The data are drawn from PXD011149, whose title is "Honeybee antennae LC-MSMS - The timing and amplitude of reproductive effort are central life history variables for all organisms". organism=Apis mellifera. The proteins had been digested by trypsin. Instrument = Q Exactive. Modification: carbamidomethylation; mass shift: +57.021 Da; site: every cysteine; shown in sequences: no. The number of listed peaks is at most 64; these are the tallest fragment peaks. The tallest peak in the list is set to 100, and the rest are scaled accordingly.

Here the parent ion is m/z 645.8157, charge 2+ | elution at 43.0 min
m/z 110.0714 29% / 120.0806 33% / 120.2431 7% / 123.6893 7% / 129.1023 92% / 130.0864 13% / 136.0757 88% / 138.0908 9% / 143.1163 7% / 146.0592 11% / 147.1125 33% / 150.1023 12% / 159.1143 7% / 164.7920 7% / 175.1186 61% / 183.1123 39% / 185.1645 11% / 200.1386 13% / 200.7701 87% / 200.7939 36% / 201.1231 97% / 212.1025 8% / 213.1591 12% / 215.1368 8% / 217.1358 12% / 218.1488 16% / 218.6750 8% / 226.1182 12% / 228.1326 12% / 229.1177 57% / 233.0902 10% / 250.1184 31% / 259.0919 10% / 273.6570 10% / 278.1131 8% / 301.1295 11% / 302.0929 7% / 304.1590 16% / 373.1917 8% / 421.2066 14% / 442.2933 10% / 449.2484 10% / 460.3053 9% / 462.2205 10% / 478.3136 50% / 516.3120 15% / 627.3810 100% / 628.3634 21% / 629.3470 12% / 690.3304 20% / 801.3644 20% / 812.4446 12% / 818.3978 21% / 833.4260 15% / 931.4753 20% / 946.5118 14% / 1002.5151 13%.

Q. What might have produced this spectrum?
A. EVMIQVEEDAK, secure, 99%

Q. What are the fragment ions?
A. [(129.1023, "y1-18"), (130.0864, "y1-17"), (147.1125, "y1"), (200.1386, "y2-18"), (201.1231, "a2"), (218.1488, "y2"), (229.1177, "b2"), (373.1917, "int MIQ"), (462.2205, "y4"), (690.3304, "y6"), (801.3644, "y7-17"), (818.3978, "y7"), (931.4753, "y8")]

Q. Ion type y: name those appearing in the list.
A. y1, y2, y4, y6, y7 and y8.